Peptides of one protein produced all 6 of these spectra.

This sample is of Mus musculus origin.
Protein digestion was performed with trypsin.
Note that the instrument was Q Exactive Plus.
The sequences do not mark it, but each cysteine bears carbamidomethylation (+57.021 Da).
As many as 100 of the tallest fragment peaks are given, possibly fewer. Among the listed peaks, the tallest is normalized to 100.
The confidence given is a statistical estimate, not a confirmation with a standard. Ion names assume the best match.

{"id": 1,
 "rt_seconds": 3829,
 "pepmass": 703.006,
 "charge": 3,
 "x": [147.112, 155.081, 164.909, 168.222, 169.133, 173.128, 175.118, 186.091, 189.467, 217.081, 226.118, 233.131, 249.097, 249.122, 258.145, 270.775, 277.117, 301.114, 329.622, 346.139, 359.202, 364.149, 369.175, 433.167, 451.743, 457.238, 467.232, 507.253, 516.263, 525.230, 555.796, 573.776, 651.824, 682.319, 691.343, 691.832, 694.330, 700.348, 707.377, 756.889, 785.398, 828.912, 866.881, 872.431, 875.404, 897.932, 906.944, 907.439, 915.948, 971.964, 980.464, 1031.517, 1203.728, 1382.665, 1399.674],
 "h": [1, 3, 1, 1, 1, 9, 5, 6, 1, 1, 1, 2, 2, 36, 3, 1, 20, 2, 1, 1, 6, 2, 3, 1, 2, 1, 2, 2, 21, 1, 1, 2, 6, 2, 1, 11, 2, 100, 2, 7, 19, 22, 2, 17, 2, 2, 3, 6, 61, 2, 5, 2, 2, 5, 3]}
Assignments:
y1: 175.118
y3: 359.202
y8++: 451.743
y9: 1031.517
y9++: 516.263
y10++: 573.776
y12++: 651.824
y13++: 700.348
y14++: 756.889
y15++: 785.398
y16++: 828.912
y17++: 872.431
y18++: 915.948
y19++: 980.464
b2: 277.117
b3: 364.149
y9-H2O++: 507.253
y13-NH3: 1382.665
y13-H2O++: 691.343
y13-NH3++: 691.832
y18-H2O++: 906.944
y18-NH3++: 907.439
y19-NH3++: 971.964
b3-H2O: 346.139
b4-H2O: 433.167
a2: 249.122
internal-PG: 155.081
internal-ES: 217.081
internal-SGL: 258.145
internal-PGVD: 369.175
Possible identities:
1. FESSSGLPGVDETGQTRPSR - 99%

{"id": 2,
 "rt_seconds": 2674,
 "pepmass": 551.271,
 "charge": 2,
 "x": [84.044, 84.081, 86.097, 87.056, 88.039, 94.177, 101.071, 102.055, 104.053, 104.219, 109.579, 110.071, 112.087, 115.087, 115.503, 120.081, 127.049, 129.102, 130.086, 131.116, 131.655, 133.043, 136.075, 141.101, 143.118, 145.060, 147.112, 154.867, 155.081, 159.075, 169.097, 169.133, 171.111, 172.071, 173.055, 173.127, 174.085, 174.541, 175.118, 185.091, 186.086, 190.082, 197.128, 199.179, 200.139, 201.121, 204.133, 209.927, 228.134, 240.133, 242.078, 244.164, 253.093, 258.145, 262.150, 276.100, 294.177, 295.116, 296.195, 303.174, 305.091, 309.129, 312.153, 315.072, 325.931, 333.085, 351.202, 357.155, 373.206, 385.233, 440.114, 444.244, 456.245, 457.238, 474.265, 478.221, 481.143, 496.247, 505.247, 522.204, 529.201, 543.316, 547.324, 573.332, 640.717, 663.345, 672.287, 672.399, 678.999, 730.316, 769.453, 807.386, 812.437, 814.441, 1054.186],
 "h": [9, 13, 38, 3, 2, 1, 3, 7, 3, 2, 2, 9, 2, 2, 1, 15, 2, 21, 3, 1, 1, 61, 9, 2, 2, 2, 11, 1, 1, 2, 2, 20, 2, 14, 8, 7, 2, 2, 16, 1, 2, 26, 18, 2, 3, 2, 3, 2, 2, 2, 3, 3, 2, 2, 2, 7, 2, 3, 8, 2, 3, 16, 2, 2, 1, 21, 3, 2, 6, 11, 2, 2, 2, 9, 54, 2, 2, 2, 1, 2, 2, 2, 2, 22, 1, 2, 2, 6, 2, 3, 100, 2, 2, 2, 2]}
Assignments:
y1: 175.118
y4: 474.265
y5: 573.332
y6: 672.399
y7: 769.453
y7++: 385.233
b2: 173.055
b3: 333.085
b5: 529.201
y4-NH3: 457.238
b3-H2O: 315.072
a1: 88.039
a2: 145.060
a3: 305.091
internal-PVV: 296.195
internal-CPV: 357.155
imm(R-NH3): 112.087
imm(C(cam)): 133.043
Possible identities:
1. DGCPVVPTTR - 99%

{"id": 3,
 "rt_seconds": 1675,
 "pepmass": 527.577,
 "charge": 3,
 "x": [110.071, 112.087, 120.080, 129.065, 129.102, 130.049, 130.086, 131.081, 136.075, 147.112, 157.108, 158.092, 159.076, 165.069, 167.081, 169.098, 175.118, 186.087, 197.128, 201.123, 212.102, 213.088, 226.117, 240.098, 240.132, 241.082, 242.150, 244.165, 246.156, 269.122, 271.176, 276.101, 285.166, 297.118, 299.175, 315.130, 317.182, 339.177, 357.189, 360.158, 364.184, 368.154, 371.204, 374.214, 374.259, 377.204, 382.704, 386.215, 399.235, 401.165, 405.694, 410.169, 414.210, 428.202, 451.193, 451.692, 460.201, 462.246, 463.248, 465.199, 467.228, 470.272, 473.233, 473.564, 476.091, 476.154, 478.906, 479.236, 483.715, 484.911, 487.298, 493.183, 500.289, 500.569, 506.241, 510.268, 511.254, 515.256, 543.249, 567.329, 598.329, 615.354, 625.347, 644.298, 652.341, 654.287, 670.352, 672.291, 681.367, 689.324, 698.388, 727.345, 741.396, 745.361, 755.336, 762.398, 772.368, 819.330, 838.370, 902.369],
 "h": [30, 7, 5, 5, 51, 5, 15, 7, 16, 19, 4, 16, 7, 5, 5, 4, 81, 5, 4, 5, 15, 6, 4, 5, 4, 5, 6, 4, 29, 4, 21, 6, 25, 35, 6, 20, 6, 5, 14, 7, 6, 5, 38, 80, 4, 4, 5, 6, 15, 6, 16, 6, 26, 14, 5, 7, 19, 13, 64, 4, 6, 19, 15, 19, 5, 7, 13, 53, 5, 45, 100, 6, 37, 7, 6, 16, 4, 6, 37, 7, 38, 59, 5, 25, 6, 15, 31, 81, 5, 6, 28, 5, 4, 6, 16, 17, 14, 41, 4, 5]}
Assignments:
y1: 175.118
y2: 246.156
y3: 374.214
y4: 487.298
y5: 615.354
y6: 762.398
b2: 285.166
b3: 414.210
b4: 543.249
b5: 672.291
b6: 819.330
b6++: 410.169
y1-H2O: 157.108
y1-NH3: 158.092
y3-NH3: 357.189
y4-NH3: 470.272
y5-NH3: 598.329
y6-NH3: 745.361
b5-H2O: 654.287
b6-H2O++: 401.165
b7-CH4SO: 902.369
a3: 386.215
a4: 515.256
a5: 644.298
precursor-CH4SO+++: 506.241
internal-QL: 242.150
internal-M(ox)Q: 276.101
imm(R-NH3): 112.087
Possible identities:
1. RQEEEM(ox)M(ox)QLQAR - 99%

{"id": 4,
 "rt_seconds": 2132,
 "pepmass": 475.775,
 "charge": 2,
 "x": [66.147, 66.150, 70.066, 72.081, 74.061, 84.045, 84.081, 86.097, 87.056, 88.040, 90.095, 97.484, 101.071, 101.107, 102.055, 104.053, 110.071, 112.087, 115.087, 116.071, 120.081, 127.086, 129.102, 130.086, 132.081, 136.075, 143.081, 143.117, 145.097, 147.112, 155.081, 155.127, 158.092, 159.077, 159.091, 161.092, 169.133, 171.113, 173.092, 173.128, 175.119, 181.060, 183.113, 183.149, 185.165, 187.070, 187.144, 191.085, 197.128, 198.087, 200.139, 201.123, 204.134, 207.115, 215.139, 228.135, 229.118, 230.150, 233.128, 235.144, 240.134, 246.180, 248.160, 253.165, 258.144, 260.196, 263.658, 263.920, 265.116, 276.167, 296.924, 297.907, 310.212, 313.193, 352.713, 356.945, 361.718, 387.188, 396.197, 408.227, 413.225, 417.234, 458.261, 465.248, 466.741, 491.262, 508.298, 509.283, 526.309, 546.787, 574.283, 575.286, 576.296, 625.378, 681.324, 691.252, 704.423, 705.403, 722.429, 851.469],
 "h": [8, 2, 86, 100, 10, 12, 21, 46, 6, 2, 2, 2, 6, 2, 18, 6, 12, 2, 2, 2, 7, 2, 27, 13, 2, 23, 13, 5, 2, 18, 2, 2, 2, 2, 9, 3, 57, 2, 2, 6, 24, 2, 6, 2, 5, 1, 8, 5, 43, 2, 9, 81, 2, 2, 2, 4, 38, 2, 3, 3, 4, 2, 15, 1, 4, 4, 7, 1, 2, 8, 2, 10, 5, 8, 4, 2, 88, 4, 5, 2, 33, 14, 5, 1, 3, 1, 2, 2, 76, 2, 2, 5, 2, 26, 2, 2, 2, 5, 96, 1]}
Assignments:
y1: 175.119
y2: 276.167
y3: 413.225
y4: 526.309
y4++: 263.658
y5: 625.378
y5++: 313.193
y6: 722.429
y6++: 361.718
y7: 851.469
b2: 229.118
y1-NH3: 158.092
y3-NH3: 396.197
y4-H2O: 508.298
y4-NH3: 509.283
y6-H2O: 704.423
y6-NH3: 705.403
y6-H2O++: 352.713
y7-H2O++: 417.234
a2: 201.123
internal-PV-CO: 169.133
internal-PV: 197.128
internal-PVI: 310.212
imm(P): 70.066
imm(V): 72.081
imm(T): 74.061
imm(E-H2O): 84.045
imm(L/I): 86.097
imm(E): 102.055
imm(H): 110.071
imm(R-NH3): 112.087
Possible identities:
1. VEPVIHTR - 99%

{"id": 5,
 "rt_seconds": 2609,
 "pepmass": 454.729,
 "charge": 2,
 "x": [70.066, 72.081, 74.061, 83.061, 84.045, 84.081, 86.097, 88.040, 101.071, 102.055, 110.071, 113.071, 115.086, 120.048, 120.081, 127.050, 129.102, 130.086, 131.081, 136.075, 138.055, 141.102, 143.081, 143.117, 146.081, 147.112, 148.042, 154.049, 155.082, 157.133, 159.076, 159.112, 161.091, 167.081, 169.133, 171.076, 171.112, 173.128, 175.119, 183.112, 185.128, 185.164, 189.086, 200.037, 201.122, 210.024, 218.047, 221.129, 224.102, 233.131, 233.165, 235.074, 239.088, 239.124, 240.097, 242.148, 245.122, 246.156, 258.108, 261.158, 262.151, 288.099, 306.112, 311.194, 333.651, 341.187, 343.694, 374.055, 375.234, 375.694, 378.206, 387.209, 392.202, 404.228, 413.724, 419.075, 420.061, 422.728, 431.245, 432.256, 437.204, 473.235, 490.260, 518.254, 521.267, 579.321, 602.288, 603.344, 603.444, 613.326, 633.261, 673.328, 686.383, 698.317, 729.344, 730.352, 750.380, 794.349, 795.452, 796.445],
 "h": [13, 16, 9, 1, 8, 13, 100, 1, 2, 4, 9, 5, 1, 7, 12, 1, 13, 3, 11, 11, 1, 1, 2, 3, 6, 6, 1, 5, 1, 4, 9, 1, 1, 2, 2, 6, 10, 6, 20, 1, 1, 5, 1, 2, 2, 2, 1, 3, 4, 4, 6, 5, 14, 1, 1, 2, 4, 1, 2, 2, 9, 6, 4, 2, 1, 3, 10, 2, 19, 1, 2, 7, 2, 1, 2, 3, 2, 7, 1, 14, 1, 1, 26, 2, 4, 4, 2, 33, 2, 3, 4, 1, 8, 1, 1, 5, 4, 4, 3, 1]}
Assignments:
y1: 175.119
y2: 262.151
y3: 375.234
y4: 490.260
y5: 603.344
y6: 750.380
y6++: 375.694
b2: 159.076
b3: 306.112
y2-NH3: 245.122
y4-NH3: 473.235
y6-CH4SO: 686.383
y6-CH4SO++: 343.694
b3-H2O: 288.099
a2: 131.081
precursor-CH4SO++: 422.728
internal-IS-CO: 173.128
internal-IS-H2O: 183.112
internal-IS: 201.122
internal-SM(ox): 235.074
imm(L/I): 86.097
imm(D): 88.040
Possible identities:
1. ASM(ox)LDISR - 99%

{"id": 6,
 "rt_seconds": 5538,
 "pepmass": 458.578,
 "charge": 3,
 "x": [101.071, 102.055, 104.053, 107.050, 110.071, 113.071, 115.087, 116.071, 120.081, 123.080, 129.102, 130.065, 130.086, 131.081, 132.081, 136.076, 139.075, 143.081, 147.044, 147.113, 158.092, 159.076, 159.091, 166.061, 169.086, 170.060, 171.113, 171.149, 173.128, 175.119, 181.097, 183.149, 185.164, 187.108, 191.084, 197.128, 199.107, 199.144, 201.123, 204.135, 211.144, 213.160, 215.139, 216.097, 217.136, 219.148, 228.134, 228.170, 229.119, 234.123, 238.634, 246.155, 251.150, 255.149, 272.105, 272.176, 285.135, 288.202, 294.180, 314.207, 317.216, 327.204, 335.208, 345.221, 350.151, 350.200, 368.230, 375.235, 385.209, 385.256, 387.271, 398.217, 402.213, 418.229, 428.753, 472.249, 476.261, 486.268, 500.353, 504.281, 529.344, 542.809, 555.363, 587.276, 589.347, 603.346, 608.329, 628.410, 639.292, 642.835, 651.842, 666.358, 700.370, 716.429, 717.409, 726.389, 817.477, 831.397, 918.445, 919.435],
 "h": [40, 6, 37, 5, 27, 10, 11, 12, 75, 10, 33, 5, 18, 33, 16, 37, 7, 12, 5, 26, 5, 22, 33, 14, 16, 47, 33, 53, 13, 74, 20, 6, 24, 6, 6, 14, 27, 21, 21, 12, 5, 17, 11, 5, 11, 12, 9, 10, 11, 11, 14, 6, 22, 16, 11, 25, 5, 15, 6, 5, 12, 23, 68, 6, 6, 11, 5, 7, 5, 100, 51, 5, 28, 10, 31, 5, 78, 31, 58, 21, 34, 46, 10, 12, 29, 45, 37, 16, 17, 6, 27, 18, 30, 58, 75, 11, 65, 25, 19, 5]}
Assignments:
y1: 175.119
y2: 288.202
y3: 385.256
y7++: 428.753
y8++: 486.268
y9++: 542.809
y10++: 608.329
y11++: 651.842
b2: 159.076
y1-NH3: 158.092
y3-NH3: 368.230
y6-NH3: 726.389
y11-H2O++: 642.835
b3-H2O: 272.105
a2: 131.081
internal-DISR: 472.249
imm(M): 104.053
Possible identities:
1. ASMLDISRDPLR - 99%

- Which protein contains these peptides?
  Tyrosine-protein phosphatase non-receptor type 13 (Ptpn13, Q64512).